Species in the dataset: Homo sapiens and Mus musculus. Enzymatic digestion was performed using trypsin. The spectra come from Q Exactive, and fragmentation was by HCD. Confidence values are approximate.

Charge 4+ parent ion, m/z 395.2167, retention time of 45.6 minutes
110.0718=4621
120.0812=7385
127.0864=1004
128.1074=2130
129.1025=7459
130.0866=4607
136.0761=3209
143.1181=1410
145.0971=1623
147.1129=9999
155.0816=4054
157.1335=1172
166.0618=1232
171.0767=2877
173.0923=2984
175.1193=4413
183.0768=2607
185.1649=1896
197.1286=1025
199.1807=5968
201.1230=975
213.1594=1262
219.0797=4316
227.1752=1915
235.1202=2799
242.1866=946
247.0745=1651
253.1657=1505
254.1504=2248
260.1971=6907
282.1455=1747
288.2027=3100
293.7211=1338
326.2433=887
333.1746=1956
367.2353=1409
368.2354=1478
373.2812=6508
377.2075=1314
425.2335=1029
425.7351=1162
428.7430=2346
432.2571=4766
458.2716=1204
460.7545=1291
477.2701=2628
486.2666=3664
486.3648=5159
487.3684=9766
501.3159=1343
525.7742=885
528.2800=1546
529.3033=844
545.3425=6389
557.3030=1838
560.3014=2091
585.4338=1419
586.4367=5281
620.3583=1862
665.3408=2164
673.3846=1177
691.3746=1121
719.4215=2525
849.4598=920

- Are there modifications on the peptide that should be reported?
  None to report.

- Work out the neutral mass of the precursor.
  1576.838 Da, the result of (m/z minus 1.00728) times 4.

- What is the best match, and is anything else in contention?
  IRSEATAAIHSFFK [firm, 99%]

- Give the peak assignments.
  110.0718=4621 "H immonium"
120.0812=7385 "F immonium"
127.0864=1004 "b2-NH3(2+)"
128.1074=2130 "?"
129.1025=7459 "y1-H2O"
130.0866=4607 "y1-NH3"
136.0761=3209 "?"
143.1181=1410 "?"
145.0971=1623 "?"
147.1129=9999 "y1"
155.0816=4054 "?"
157.1335=1172 "?"
166.0618=1232 "?"
171.0767=2877 "?"
173.0923=2984 "?"
175.1193=4413 "?"
183.0768=2607 "?"
185.1649=1896 "?"
197.1286=1025 "?"
199.1807=5968 "?"
201.1230=975 "?"
213.1594=1262 "?"
219.0797=4316 "?"
227.1752=1915 "?"
235.1202=2799 "b4-NH3(2+)"
242.1866=946 "?"
247.0745=1651 "?"
253.1657=1505 "b2-NH3"
254.1504=2248 "?"
260.1971=6907 "?"
282.1455=1747 "?"
288.2027=3100 "?"
293.7211=1338 "?"
326.2433=887 "?"
333.1746=1956 "y5(2+)"
367.2353=1409 "?"
368.2354=1478 "?"
373.2812=6508 "?"
377.2075=1314 "?"
425.2335=1029 "y7(2+)"
425.7351=1162 "?"
428.7430=2346 "?"
432.2571=4766 "?"
458.2716=1204 "a4"
460.7545=1291 "y8(2+)"
477.2701=2628 "?"
486.2666=3664 "b4"
486.3648=5159 "?"
487.3684=9766 "?"
501.3159=1343 "?"
525.7742=885 "?"
528.2800=1546 "y4"
529.3033=844 "?"
545.3425=6389 "?"
557.3030=1838 "b5"
560.3014=2091 "b11-H2O(2+)"
585.4338=1419 "?"
586.4367=5281 "?"
620.3583=1862 "?"
665.3408=2164 "y5"
673.3846=1177 "?"
691.3746=1121 "?"
719.4215=2525 "?"
849.4598=920 "y7"